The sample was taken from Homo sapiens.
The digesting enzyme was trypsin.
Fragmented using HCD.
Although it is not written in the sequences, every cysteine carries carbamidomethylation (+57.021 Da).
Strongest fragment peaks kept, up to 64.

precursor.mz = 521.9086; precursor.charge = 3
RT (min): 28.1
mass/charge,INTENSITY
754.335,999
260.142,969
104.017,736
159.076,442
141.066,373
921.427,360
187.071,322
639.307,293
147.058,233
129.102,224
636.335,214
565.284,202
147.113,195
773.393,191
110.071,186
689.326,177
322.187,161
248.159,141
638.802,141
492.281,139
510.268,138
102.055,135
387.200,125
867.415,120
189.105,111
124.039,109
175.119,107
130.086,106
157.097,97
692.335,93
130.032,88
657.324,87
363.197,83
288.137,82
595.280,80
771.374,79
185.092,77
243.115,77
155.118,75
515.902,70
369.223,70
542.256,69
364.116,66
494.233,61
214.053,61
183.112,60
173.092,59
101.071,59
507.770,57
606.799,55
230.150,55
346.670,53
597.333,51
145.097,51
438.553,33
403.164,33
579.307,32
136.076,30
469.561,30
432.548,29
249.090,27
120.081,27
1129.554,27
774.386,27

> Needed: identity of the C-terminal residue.
That is lysine (K).

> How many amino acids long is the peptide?
Residue count: 14.

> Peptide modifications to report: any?
Yes, this peptide carries oxidation on M4.

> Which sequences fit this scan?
{"GETM(ox)DLQHGSPFTK": "99%"}

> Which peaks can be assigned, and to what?
* 101.071 = Imm-Q
* 102.055 = Imm-E
* 110.071 = Imm-H
* 120.081 = Imm-F
* 129.102 = y1-H2O
* 130.086 = y1-NH3
* 147.113 = y1
* 159.076 = a2
* 187.071 = b2
* 230.150 = y2-H2O
* 248.159 = y2
* 364.116 = internal TM(ox)D
* 387.200 = y7²⁺
* 492.281 = y4
* 494.233 = internal DLQH
* 507.770 = y9²⁺
* 515.902 = precursor-H2O³⁺
* 565.284 = y10²⁺
* 579.307 = y5
* 606.799 = y11-CH4SO²⁺
* 636.335 = y6
* 638.802 = y11²⁺
* 657.324 = y12-CH4SO²⁺
* 689.326 = y12²⁺
* 773.393 = y7
* 1129.554 = y10

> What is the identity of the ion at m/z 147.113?
Peak m/z 147.113 -> y1: the last residue (K), charge 1+.